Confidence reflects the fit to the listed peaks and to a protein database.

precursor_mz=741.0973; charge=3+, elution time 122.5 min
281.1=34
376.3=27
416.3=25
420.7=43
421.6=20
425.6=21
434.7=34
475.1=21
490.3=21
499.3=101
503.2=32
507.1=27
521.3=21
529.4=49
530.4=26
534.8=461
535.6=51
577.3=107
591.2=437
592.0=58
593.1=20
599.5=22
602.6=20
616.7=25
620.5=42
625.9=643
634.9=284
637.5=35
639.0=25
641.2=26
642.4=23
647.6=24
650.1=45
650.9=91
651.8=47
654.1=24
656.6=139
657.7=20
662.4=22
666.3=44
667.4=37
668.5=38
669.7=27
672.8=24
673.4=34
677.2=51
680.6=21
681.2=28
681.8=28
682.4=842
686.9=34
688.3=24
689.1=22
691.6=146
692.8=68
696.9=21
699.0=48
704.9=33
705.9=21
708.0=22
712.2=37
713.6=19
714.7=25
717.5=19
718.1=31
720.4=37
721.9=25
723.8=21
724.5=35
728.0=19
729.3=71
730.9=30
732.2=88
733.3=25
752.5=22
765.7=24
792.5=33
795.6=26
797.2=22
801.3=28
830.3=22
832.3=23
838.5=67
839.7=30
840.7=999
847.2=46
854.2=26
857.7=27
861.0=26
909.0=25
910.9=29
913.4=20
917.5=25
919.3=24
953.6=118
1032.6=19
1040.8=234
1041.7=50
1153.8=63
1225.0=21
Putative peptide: [TMT6plex]-VTVHSDEAISIPTIIIAGR, very strong, 99%
PTMs: a TMT 6/10/11-plex tag on the N-terminus; Calculated monoisotopic mass: 2220.2681 Da; Share of listed intensity explained: 61%; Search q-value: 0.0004; Species: Paratrimastix pyriformis; Order not fixed by the main ion series: V1-E7, P12-I15, I16-R19
Assigned peaks:
416.3 → y4
840.7 → y8
953.6 → y9
1040.8 → y10
1153.8 → y11
577.3 → y11^2
499.3 → b7^2
534.8 → b8^2
591.2 → b9^2
634.9 → b10^2
691.6 → b11^2
682.4 → b11-H2O^2
625.9 → b10-H2O^2 or y18-H2O^3
1041.7 → y10 isotope

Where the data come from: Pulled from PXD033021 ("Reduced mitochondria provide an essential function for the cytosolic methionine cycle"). The sample derives from Paratrimastix pyriformis. Sample conditions: material: cells; tmt channels: differential centrifugation subcellular fractions (LOPIT). The protease used was trypsin. Peptides were fragmented with CID and the spectra were recorded on Orbitrap Fusion. Expect fragment mass errors of up to 0.5 m/z.